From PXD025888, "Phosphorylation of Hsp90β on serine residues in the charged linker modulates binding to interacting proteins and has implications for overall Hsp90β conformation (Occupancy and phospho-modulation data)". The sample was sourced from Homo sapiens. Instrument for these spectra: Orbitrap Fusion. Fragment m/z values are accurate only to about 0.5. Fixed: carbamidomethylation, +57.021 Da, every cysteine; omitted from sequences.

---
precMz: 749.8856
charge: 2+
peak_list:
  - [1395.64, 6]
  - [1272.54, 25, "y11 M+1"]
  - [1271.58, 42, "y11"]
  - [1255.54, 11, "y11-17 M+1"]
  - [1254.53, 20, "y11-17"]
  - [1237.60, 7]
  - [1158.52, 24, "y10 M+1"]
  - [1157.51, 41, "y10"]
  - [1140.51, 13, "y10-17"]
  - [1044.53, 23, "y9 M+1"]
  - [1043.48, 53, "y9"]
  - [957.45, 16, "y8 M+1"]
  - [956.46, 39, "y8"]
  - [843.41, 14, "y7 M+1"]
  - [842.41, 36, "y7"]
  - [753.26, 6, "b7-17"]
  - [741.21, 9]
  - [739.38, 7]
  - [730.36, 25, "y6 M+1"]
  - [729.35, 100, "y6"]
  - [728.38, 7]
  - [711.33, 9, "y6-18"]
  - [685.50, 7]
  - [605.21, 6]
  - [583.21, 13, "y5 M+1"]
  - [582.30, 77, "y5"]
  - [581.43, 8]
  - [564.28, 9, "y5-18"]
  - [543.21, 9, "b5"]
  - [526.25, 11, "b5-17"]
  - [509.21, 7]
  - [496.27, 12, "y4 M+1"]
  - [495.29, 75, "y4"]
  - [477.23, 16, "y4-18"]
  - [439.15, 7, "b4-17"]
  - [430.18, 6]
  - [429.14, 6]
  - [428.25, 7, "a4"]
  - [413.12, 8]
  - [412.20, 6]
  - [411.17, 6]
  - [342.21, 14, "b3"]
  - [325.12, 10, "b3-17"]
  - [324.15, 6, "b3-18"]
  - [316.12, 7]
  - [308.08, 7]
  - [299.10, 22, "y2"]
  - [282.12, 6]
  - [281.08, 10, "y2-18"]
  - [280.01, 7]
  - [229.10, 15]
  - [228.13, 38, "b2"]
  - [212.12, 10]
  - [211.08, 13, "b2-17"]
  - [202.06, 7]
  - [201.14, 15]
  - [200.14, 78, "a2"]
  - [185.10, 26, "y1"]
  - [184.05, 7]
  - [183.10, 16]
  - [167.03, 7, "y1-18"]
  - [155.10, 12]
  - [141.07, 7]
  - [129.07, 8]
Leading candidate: NLNNSNLFSPVNR(+10.01), almost certain, 99%
PTMs: a heavy SILAC label on R13 | Formula: C57[13C]6H101N17[15N]4O21 | Precursor mass error: +0.2 ppm | Taxon: Homo sapiens | Precursor neutral mass: 1497.757 Da